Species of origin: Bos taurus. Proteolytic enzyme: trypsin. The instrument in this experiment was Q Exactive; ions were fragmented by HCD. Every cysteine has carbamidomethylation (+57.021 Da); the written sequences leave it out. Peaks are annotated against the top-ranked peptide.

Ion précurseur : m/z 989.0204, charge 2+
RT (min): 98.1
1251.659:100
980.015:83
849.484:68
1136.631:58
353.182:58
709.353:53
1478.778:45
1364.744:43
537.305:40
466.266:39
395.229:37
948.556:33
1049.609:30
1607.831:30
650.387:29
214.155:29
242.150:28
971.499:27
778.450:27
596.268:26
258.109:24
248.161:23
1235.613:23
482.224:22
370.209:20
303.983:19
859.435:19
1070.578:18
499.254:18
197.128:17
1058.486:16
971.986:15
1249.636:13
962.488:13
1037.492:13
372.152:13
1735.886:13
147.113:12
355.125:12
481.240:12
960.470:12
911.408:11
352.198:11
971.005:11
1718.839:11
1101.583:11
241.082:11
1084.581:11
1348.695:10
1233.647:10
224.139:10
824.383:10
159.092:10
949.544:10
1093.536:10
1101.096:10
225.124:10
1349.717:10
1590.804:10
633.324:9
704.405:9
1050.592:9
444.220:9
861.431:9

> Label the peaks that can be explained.
ion	m/z
y1	147.113
y2	248.161
y3	395.229
y4	466.266
y5	537.305
y6	650.387
y7	778.450
y8	849.484
y9	948.556
y10	1049.609
y11	1136.631
y12	1251.659
y13	1364.744
y14	1478.778
y15	1607.831
y16	1735.886
b2	242.150
b3	370.209
b4	499.254
y12-H2O	1233.647
y15-NH3	1590.804
y16-H2O²⁺	859.435
b2-H2O	224.139
b2-NH3	225.124
b3-H2O	352.198
b3-NH3	353.182
b4-H2O	481.240
b4-NH3	482.224
b5-NH3	596.268
b6-NH3	709.353
b7-NH3	824.383
b8-NH3	911.408
a2	214.155
parent-H2O²⁺	980.015
int QE	258.109
int QEN	372.152

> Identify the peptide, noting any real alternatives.
QLQENLDSTVAQLAAFTK
Probability correct: 99%

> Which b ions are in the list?
b2, b3 and b4.

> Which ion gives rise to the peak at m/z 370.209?
Ion b3 is the peak at m/z 370.209: the first 3 residues (QLQ), charge 1+.

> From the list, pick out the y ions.
y1, y2, y3, y4, y5, y6, y7, y8, y9, y10, y11, y12, y13, y14, y15 and y16.

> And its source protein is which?
Golgin B1 (GOLGB1, A0AAA9SMB5), residues 2185 to 2202.